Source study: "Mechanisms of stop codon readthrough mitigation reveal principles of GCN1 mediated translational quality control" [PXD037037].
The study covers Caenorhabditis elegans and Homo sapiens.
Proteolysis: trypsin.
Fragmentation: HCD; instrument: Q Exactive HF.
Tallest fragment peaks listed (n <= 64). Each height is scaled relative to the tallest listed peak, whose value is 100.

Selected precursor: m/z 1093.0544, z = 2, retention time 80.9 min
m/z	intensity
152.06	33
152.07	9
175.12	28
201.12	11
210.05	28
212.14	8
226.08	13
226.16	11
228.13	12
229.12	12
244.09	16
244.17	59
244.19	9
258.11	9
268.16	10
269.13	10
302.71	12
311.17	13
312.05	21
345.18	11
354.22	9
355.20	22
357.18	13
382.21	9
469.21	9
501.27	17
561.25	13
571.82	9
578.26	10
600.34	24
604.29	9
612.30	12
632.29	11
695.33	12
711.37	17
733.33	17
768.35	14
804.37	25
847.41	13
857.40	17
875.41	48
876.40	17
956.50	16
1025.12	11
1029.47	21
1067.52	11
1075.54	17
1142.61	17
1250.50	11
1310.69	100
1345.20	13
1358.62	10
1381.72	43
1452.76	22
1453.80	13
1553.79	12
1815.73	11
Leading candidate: KSESEATAAPASVEQVVEQPK
Assignment confidence: high, 99%
Next best: -
Chemical formula: C92H153N25O36 | Error: +1.5 ppm | Matched intensity: 61% | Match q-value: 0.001 | From protein: Nucleolar protein 16 (CELE_F49E2.5, A0A4V0IKJ7) | Position in protein: 222-242 | Organism: Caenorhabditis elegans | Measured neutral mass: 2184.094 Da | Order not fixed by the main ion series: K1-E3, S4-E5, P10-A11, S12-V13, Q15-V16, E18-Q19, P20-K21
Fragment matches:
1310.69	y12
244.17	y2
875.41	b9
1381.72	y13
804.37	b8
600.34	y5
1452.76	y14
355.20	y3-NH3
501.27	y4
733.33	b7
1142.61	y10
857.40	b9-H2O
956.50	y8
311.17	int. AAPA
847.41	a9
357.18	int. VEQ
561.25	b5
612.30	int. PASVEQ
229.12	int. VE
228.13	int. QV
1553.79	y15
201.12	int. VE-CO
345.18	b3
632.29	b6
226.16	y2-H2O
1358.62	b14
604.29	a6
354.22	y3-H2O
258.11	int. EQ
571.82	y10^2